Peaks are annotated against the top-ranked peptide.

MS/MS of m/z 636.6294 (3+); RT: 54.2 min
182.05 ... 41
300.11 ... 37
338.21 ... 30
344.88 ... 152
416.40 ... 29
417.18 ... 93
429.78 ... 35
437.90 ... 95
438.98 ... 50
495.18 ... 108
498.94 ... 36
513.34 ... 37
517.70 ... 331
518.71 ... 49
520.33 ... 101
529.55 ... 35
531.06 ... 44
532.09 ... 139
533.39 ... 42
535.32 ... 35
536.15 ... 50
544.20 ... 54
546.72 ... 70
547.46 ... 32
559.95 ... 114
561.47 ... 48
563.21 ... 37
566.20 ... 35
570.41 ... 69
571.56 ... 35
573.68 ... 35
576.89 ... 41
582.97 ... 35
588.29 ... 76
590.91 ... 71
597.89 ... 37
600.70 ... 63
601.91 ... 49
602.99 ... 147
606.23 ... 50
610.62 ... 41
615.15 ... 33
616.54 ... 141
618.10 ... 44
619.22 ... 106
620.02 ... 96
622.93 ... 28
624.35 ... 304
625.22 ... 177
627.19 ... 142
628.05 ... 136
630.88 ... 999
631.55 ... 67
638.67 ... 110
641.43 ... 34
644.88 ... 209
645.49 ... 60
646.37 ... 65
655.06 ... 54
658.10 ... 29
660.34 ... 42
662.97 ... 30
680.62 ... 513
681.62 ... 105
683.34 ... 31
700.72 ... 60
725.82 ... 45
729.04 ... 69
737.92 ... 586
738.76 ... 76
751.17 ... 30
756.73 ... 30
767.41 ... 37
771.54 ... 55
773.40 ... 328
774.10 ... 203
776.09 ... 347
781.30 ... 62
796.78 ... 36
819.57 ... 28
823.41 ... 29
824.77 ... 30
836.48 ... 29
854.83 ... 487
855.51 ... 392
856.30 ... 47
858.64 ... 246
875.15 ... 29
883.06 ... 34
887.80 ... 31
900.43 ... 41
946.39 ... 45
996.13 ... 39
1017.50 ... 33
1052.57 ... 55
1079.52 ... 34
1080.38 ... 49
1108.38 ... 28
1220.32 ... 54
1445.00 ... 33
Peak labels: 630.88 parent-H2O³⁺, 737.92 y_13²⁺, 680.62 y_12²⁺, 854.83 y_15²⁺, 517.70 b_10²⁺, 773.40 y_14²⁺, 858.64 b_16-H2O²⁺, 644.88 y_11²⁺, 344.88 y_5²⁺, 616.54 y_10²⁺, 532.09 b_5-NH3, 559.95 y_9²⁺, 495.18 y_8²⁺, 437.90 y_7²⁺, 417.18 b_4-NH3
Leading candidate: QAYADAGLEDADIERDR - 99%
Monoisotopic mass: 1906.8657 Da
Share of listed intensity explained: 45%
Backbone bonds with an ion: 10 of 16
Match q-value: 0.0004
Taxon: Eubacterium maltosivorans
Residues the ladder does not order: Q1-A2, A11-D12, I13-R17

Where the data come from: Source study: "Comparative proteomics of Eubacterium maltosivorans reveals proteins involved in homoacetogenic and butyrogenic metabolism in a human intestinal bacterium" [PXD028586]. Organism of origin: Eubacterium maltosivorans. Eubacterium maltosivorans, a human intestinal acetogen, was grown on lactate plus acetate, on H2/CO2, or on glucose to find proteins involved in lactate use and in the Wood-Ljungdahl pathway. Cell proteomes from each growth condition (three biological replicates each) were compared. Recorded for this sample: material: cells; time: late exponential phase. The peptides result from digestion with trypsin. Measured on LTQ Orbitrap (CID). The fragment scans are low resolution (about ±0.5 m/z).